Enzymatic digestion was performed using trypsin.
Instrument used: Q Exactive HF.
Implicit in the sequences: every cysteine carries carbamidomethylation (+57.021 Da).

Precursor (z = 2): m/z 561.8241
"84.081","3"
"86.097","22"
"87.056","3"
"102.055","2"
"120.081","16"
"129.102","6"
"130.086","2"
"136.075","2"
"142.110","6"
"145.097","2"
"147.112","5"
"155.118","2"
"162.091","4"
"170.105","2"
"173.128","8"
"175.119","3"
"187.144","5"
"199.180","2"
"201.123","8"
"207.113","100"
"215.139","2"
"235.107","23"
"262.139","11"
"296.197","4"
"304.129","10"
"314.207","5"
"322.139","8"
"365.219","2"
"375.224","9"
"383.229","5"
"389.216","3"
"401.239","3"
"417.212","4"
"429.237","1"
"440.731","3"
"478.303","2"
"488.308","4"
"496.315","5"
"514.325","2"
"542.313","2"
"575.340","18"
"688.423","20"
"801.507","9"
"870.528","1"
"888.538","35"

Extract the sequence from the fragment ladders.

Precursor at m/z 561.8241 and 2+, hence neutral mass 1121.634 Da.

y series read C-terminus first; origin at water plus a proton (19.018):
y1 147.112: +128.094 = K
y2 262.139: +115.027 = D
y3 375.224: +113.085 = L/I
y4 488.308: +113.084 = L/I
y5 575.340: +87.032 = S
y6 688.423: +113.083 = L/I
y7 801.507: +113.084 = L/I
y8 888.538: +87.031 = S
Taking the last y ion from MH+ leaves 234.10 = a gap, perhaps A + Y, or F + S, or H + P

b series | from N-terminus | start H+ (1.007):
b2 235.107: +234.100 = a gap, perhaps A + Y, or F + S, or H + P
b3 322.139: +87.032 = S

Result: [234.100]SLLSLLDK, incomplete where a mass is shown. L is written for L/I.

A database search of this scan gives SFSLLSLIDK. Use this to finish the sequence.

- SF: calculated 234.100, observed 234.100
Peptide mass: 1121.633 Da (calculated).

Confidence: very strong, 99%
Matched peaks:
84.081: imm(K-NH3)
86.097: imm(L/I)
120.081: imm(F)
129.102: y1-H2O
130.086: y1-NH3
147.112: y1
173.128: SL-CO internal
201.123: SL internal
207.113: a2
235.107: b2
262.139: y2
296.197: SLL-H2O internal
304.129: b3-H2O
314.207: SLL internal
322.139: b3
375.224: y3
401.239: SLLS internal
417.212: b4-H2O
429.237: SLID internal
488.308: y4
575.340: y5
688.423: y6
801.507: y7
870.528: y8-H2O
888.538: y8